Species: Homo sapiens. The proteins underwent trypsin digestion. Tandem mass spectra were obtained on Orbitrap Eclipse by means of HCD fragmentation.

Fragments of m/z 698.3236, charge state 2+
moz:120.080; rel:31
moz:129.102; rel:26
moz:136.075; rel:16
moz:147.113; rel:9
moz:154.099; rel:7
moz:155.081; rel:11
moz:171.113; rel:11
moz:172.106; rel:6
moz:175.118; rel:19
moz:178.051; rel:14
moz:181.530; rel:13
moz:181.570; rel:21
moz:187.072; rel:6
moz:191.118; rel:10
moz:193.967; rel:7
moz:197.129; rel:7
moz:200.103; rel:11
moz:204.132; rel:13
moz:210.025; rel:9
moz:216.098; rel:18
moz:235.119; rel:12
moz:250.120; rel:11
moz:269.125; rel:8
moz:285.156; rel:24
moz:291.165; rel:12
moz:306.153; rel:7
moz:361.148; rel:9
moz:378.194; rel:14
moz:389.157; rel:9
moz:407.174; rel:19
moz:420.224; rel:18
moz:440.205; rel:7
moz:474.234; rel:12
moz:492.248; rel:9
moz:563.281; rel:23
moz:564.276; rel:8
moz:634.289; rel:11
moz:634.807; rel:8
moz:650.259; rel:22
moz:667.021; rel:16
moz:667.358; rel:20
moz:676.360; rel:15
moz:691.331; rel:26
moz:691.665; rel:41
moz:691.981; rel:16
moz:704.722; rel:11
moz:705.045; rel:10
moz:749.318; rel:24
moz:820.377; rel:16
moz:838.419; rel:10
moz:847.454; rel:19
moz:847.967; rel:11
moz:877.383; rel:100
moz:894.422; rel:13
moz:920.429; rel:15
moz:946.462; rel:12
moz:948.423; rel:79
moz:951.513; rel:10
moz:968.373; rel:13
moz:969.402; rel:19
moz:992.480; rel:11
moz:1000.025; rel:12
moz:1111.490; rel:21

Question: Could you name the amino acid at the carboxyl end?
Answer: R, arginine.

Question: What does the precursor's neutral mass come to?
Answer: The expression (m/z − 1.00728) × 2 evaluates to 1394.633 Da.

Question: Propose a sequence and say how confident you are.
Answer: LGNYAGAVQDCER
Est. probability: 0.99

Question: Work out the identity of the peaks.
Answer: y1 at 175.118; y3 at 407.174; y5 at 650.259; y6 at 749.318; y7 at 820.377; y8 at 877.383; y9 at 948.423; y10 at 1111.490; b2 at 171.113; b3 at 285.156; y3-H2O at 389.157; int. AGA at 200.103; Y immonium at 136.075